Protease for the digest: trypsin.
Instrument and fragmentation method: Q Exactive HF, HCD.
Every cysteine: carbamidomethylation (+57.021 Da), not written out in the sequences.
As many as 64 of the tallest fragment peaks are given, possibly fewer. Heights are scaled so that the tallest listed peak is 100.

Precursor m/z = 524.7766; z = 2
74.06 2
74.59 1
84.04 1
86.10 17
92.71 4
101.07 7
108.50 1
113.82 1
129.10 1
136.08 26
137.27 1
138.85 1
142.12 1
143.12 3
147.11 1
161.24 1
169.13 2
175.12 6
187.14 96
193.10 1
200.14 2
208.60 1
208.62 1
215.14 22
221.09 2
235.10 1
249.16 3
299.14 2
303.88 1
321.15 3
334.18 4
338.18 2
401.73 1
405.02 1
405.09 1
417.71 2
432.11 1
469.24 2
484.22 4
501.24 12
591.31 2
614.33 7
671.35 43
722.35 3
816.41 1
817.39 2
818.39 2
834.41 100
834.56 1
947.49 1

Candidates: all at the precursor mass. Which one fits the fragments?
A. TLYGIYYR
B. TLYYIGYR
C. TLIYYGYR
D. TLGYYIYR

The peptide is TLYGIYYR (A). b and y ions that find a matching peak: 9 for A, 7 for B, 6 for C and 7 for D.

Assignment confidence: near certain, 99%
Fragment annotation: a1+ 74.06 | L/I immonium 86.10 | Y immonium 136.08 | y1+ 175.12 | a2+ 187.14 | int YG-CO 193.10 | b2+ 215.14 | int YG 221.09 | y2-NH3+ 321.15 | int LYG 334.18 | y2+ 338.18 | y6++ 417.71 | y3-NH3+ 484.22 | y3+ 501.24 | y4+ 614.33 | y5+ 671.35 | y6-NH3+ 817.39 | y6+ 834.41 | y7+ 947.49